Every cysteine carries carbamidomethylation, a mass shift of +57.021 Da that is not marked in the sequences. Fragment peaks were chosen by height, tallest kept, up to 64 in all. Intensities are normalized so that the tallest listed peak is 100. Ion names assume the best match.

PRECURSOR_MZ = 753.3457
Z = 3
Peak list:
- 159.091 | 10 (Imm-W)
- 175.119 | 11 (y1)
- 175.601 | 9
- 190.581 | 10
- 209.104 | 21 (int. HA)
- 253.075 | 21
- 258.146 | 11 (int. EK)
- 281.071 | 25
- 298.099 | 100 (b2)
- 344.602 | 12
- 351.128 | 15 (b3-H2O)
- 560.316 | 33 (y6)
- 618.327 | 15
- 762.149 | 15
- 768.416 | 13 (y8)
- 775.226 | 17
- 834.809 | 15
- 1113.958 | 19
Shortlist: {"CHAFEKEWIECAHGIGGTR": 0.60}
Observed mass: 2257.015 Da

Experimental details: The specimen is from Mus musculus. Experimental condition: material: heart mitochondria; extract: digitonin, BN-PAGE gel slices. The protease here was trypsin. The instrument in this experiment was Q Exactive. Fragment m/z values are singly charged equivalents where a charge could be assigned, and as recorded otherwise.